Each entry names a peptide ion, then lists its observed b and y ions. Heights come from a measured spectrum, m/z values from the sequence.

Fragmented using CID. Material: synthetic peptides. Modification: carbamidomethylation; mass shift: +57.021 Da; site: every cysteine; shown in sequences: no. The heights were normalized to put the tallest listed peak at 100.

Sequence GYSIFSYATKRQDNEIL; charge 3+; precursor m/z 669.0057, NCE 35
Mz 221.0921 Int 2 (b2)
Mz 245.1860 Int 2 (y2)
Mz 308.1241 Int 1 (b3)
Mz 374.2286 Int 1 (y3)
Mz 421.2082 Int 1 (b4)
Mz 444.2327 Int 1 (y7²⁺)
Mz 488.2715 Int 1 (y4)
Mz 508.2802 Int 1 (y8²⁺)
Mz 558.8040 Int 2 (y9²⁺)
Mz 568.2766 Int 1 (b5)
Mz 594.3226 Int 2 (y10²⁺)
Mz 603.2985 Int 3 (y5)
Mz 655.3086 Int 1 (b6)
Mz 675.8542 Int 1 (y11²⁺)
Mz 701.8593 Int 1 (b12²⁺)
Mz 719.3702 Int 7 (y12²⁺)
Mz 731.3570 Int 1 (y6)
Mz 759.3728 Int 2 (b13²⁺)
Mz 792.9045 Int 35 (y13²⁺)
Mz 816.3943 Int 2 (b14²⁺)
Mz 818.3719 Int 12 (b7)
Mz 849.4465 Int 11 (y14²⁺)
Mz 880.9156 Int 63 (b15²⁺)
Mz 887.4581 Int 1 (y7)
Mz 889.4091 Int 1 (b8)
Mz 892.9625 Int 29 (y15²⁺)
Mz 937.4576 Int 100 (b16²⁺)
Mz 974.4942 Int 1 (y16²⁺)
Mz 990.4567 Int 1 (b9)
Mz 1015.5531 Int 1 (y8)
Mz 1116.6007 Int 1 (y9)
Mz 1118.5516 Int 1 (b10)
Mz 1187.6378 Int 1 (y10)
Mz 1274.6528 Int 1 (b11)

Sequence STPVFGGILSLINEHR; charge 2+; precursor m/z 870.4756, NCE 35
Mz 286.1397 Int 1 (b3)
Mz 312.1779 Int 4 (y2)
Mz 385.2082 Int 1 (b4)
Mz 441.2205 Int 2 (y3)
Mz 491.2774 Int 1 (y8²⁺)
Mz 532.2766 Int 1 (b5)
Mz 547.8195 Int 1 (y9²⁺)
Mz 555.2634 Int 12 (y4)
Mz 576.3302 Int 1 (y10²⁺)
Mz 589.2980 Int 1 (b6)
Mz 604.8409 Int 2 (y11²⁺)
Mz 646.3195 Int 1 (b7)
Mz 668.3475 Int 12 (y5)
Mz 678.3751 Int 10 (y12²⁺)
Mz 727.9094 Int 1 (y13²⁺)
Mz 759.4036 Int 3 (b8)
Mz 776.4357 Int 100 (y14²⁺)
Mz 781.4315 Int 10 (y6)
Mz 783.4197 Int 1 (b15²⁺)
Mz 826.9596 Int 1 (y15²⁺)
Mz 872.4876 Int 1 (b9)
Mz 959.5197 Int 1 (b10)
Mz 981.5476 Int 31 (y8)
Mz 1072.6038 Int 1 (b11)
Mz 1094.6317 Int 5 (y9)
Mz 1151.6531 Int 10 (y10)
Mz 1185.6877 Int 1 (b12)
Mz 1208.6746 Int 23 (y11)
Mz 1299.7307 Int 1 (b13)
Mz 1355.7430 Int 12 (y12)
Mz 1428.7733 Int 1 (b14)
Mz 1454.8114 Int 1 (y13)
Mz 1551.8641 Int 1 (y14)
Mz 1565.8323 Int 2 (b15)

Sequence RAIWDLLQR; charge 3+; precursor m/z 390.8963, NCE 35
Mz 152.0924 Int 1 (y2²⁺)
Mz 175.1190 Int 5 (y1)
Mz 208.6344 Int 18 (y3²⁺)
Mz 228.1455 Int 1 (b2)
Mz 264.1581 Int 12 (b4²⁺)
Mz 265.1765 Int 35 (y4²⁺)
Mz 303.1775 Int 88 (y2)
Mz 321.6715 Int 14 (b5²⁺)
Mz 322.6899 Int 9 (y5²⁺)
Mz 341.2296 Int 14 (b3)
Mz 378.2136 Int 98 (b6²⁺)
Mz 415.7296 Int 5 (y6²⁺)
Mz 416.2616 Int 100 (y3)
Mz 434.7556 Int 50 (b7²⁺)
Mz 472.2716 Int 1 (y7²⁺)
Mz 498.7849 Int 8 (b8²⁺)
Mz 527.3089 Int 9 (b4)
Mz 529.3456 Int 24 (y4)
Mz 642.3358 Int 60 (b5)
Mz 644.3726 Int 9 (y5)
Mz 755.4199 Int 22 (b6)
Mz 830.4519 Int 1 (y6)
Mz 868.5040 Int 1 (b7)

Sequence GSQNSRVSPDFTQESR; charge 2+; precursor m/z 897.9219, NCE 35
Mz 262.1510 Int 5 (y2)
Mz 273.1194 Int 1 (b3)
Mz 387.1623 Int 1 (b4)
Mz 391.1936 Int 1 (y3)
Mz 457.2279 Int 1 (b9²⁺)
Mz 474.1943 Int 1 (b5)
Mz 490.2276 Int 1 (y8²⁺)
Mz 514.7414 Int 1 (b10²⁺)
Mz 519.2521 Int 2 (y4)
Mz 583.2778 Int 1 (y10²⁺)
Mz 588.2756 Int 1 (b11²⁺)
Mz 620.2998 Int 5 (y5)
Mz 630.2954 Int 9 (b6)
Mz 661.3284 Int 1 (y11²⁺)
Mz 704.8444 Int 3 (y12²⁺)
Mz 729.3638 Int 4 (b7)
Mz 761.8658 Int 2 (y13²⁺)
Mz 767.3500 Int 99 (b14²⁺)
Mz 767.3682 Int 99 (y6)
Mz 810.8661 Int 1 (b15²⁺)
Mz 816.3959 Int 11 (b8)
Mz 825.8951 Int 1 (y14²⁺)
Mz 869.4112 Int 1 (y15²⁺)
Mz 913.4486 Int 1 (b9)
Mz 979.4479 Int 18 (y8)
Mz 1028.4756 Int 100 (b10)
Mz 1066.4800 Int 21 (y9)
Mz 1165.5483 Int 13 (y10)
Mz 1175.5439 Int 6 (b11)
Mz 1276.5917 Int 3 (b12)
Mz 1321.6495 Int 1 (y11)
Mz 1404.6503 Int 3 (b13)
Mz 1408.6815 Int 1 (y12)
Mz 1522.7245 Int 1 (y13)
Mz 1533.6929 Int 17 (b14)
Mz 1620.7249 Int 3 (b15)

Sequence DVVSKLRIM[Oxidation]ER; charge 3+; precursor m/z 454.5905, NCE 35
Mz 152.5844 Int 1 (y2²⁺)
Mz 175.1190 Int 1 (y1)
Mz 215.1026 Int 9 (b2)
Mz 226.1021 Int 1 (y3²⁺)
Mz 304.1616 Int 1 (y2)
Mz 314.1711 Int 1 (b3)
Mz 321.6947 Int 1 (b6²⁺)
Mz 360.6947 Int 1 (y5²⁺)
Mz 399.7452 Int 1 (b7²⁺)
Mz 401.2031 Int 1 (b4)
Mz 417.2367 Int 7 (y6²⁺)
Mz 481.2842 Int 6 (y7²⁺)
Mz 524.8002 Int 49 (y8²⁺)
Mz 529.2980 Int 1 (b5)
Mz 529.8050 Int 1 (b9²⁺)
Mz 564.2810 Int 1 (y4)
Mz 574.3344 Int 100 (y9²⁺)
Mz 594.3263 Int 1 (b10²⁺)
Mz 623.8687 Int 1 (y10²⁺)
Mz 642.3821 Int 1 (b6)
Mz 720.3821 Int 1 (y5)
Mz 798.4832 Int 1 (b7)
Mz 833.4662 Int 1 (y6)
Mz 911.5673 Int 1 (b8)

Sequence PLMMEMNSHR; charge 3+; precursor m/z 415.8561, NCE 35
Mz 156.5926 Int 2 (y2²⁺)
Mz 175.1190 Int 8 (y1)
Mz 200.1086 Int 5 (y3²⁺)
Mz 211.1441 Int 23 (b2)
Mz 257.1300 Int 7 (y4²⁺)
Mz 312.1779 Int 10 (y2)
Mz 322.6503 Int 20 (y5²⁺)
Mz 342.1846 Int 10 (b3)
Mz 387.1716 Int 13 (y6²⁺)
Mz 399.2099 Int 31 (y3)
Mz 452.6918 Int 29 (y7²⁺)
Mz 473.2251 Int 7 (b4)
Mz 513.2528 Int 31 (y4)
Mz 518.2121 Int 100 (y8²⁺)
Mz 536.2247 Int 5 (b9²⁺)
Mz 574.7541 Int 63 (y9²⁺)
Mz 602.2676 Int 30 (b5)
Mz 644.2933 Int 10 (y5)
Mz 733.3082 Int 7 (b6)
Mz 773.3359 Int 11 (y6)
Mz 847.3511 Int 1 (b7)
Mz 904.3764 Int 3 (y7)
Mz 934.3831 Int 1 (b8)
Mz 1035.4169 Int 1 (y8)

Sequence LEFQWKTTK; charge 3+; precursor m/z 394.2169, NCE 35
Mz 147.1128 Int 1 (y1)
Mz 175.1077 Int 1 (y3²⁺)
Mz 239.1552 Int 1 (y4²⁺)
Mz 243.1339 Int 24 (b2)
Mz 248.1605 Int 1 (y2)
Mz 332.1949 Int 1 (y5²⁺)
Mz 349.2082 Int 2 (y3)
Mz 467.2451 Int 1 (b7²⁺)
Mz 469.7584 Int 100 (y7²⁺)
Mz 477.3031 Int 1 (y4)
Mz 517.7689 Int 1 (b8²⁺)
Mz 518.2609 Int 1 (b4)
Mz 534.2797 Int 54 (y8²⁺)
Mz 663.3824 Int 3 (y5)
Mz 704.3402 Int 1 (b5)
Mz 791.4410 Int 1 (y6)
Mz 832.4352 Int 1 (b6)
Mz 933.4828 Int 1 (b7)

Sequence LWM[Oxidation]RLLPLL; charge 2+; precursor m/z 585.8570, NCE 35
Mz 245.1860 Int 9 (y2)
Mz 300.1707 Int 3 (b2)
Mz 302.1572 Int 1 (b4²⁺)
Mz 342.2387 Int 64 (y3)
Mz 362.7576 Int 1 (y6²⁺)
Mz 415.2413 Int 3 (b6²⁺)
Mz 436.2753 Int 2 (y7²⁺)
Mz 447.2061 Int 1 (b3)
Mz 455.3228 Int 29 (y4)
Mz 463.7677 Int 29 (b7²⁺)
Mz 520.3097 Int 87 (b8²⁺)
Mz 529.3150 Int 19 (y8²⁺)
Mz 568.4069 Int 28 (y5)
Mz 603.3072 Int 1 (b4)
Mz 716.3912 Int 7 (b5)
Mz 724.5080 Int 3 (y6)
Mz 829.4753 Int 100 (b6)
Mz 871.5434 Int 5 (y7)
Mz 926.5281 Int 9 (b7)
Mz 1039.6121 Int 6 (b8)
Mz 1057.6227 Int 2 (y8)

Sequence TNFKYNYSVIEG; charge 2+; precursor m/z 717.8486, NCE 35
Mz 205.0819 Int 2 (y2)
Mz 216.0979 Int 2 (b2)
Mz 318.1660 Int 18 (y3)
Mz 363.1663 Int 4 (b3)
Mz 417.2344 Int 2 (y4)
Mz 466.2191 Int 1 (b7²⁺)
Mz 491.2613 Int 7 (b4)
Mz 504.2664 Int 5 (y5)
Mz 536.7691 Int 2 (y9²⁺)
Mz 559.2693 Int 21 (b9²⁺)
Mz 610.3033 Int 2 (y10²⁺)
Mz 615.8113 Int 30 (b10²⁺)
Mz 654.3246 Int 5 (b5)
Mz 667.3248 Int 6 (y11²⁺)
Mz 667.3297 Int 6 (y6)
Mz 680.3326 Int 100 (b11²⁺)
Mz 768.3675 Int 7 (b6)
Mz 781.3727 Int 2 (y7)
Mz 931.4308 Int 18 (b7)
Mz 944.4360 Int 5 (y8)
Mz 1018.4629 Int 7 (b8)
Mz 1072.5310 Int 2 (y9)
Mz 1117.5312 Int 57 (b9)
Mz 1219.5994 Int 6 (y10)
Mz 1230.6154 Int 35 (b10)